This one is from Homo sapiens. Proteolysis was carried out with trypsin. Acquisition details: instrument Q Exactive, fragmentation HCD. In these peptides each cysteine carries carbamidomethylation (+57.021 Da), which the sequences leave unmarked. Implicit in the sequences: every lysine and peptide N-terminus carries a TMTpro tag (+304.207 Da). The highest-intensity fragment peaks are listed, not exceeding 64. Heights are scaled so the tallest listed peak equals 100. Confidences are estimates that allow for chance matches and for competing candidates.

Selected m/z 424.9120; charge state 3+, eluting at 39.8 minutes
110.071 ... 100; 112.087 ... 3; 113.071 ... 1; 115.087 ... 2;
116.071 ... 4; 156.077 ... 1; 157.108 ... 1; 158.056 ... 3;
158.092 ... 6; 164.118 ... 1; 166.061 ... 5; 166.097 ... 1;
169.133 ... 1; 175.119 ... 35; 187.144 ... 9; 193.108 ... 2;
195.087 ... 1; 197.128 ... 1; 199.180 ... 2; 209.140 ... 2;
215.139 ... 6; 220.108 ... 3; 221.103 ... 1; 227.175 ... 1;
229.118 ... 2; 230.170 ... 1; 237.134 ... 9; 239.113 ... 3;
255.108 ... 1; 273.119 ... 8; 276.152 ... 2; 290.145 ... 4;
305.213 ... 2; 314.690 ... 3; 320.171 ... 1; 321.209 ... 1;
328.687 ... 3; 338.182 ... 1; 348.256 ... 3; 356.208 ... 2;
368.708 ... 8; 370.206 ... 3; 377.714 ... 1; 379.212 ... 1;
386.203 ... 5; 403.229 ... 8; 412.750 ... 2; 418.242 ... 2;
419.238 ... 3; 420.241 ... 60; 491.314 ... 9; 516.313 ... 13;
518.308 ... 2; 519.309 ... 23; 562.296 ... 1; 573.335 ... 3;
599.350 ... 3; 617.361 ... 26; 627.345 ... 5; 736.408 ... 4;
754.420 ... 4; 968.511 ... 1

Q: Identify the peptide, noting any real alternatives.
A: DVHTLLDR [firm]

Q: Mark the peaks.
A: 110.07 is imm(H) | 112.09 is imm(R-17) | 157.11 is y1-18 | 158.09 is y1-17 | 175.12 is y1 | 187.14 is int TL-28 | 197.13 is int TL-18 | 199.18 is int LL-28 | 209.14 is int VH-28 | 215.14 is int TL | 221.10 is int HT-18 | 227.18 is int LL | 229.12 is int LD | 237.13 is int VH | 239.11 is int HT | 273.12 is y2-17 | 290.15 is y2 | 305.21 is tag ion | 320.17 is int VHT-18 | 328.69 is b3^2+ | 338.18 is int VHT | 368.71 is y6-18^2+ | 370.21 is b4-18^2+ | 377.71 is y6^2+ | 379.21 is b4^2+ | 386.20 is y3-17 | 403.23 is y3 | 418.24 is y7-18^2+ | 419.24 is precursor-17^3+ | 420.24 is b1 | 491.31 is a2 | 516.31 is y4 | 519.31 is b2 | 599.35 is y5-18 | 617.36 is y5 | 736.41 is y6-18 | 754.42 is y6

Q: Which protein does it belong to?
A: Exosome complex component RRP41 (EXOSC4, Q9NPD3), residues 223 to 230.

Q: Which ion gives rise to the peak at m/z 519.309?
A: The identity of the m/z 519.309 peak is b2: the first 2 residues (DV), charge 1+.

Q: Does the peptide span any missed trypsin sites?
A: The peptide contains none.

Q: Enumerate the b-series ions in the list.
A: b1, b2, b3 and b4.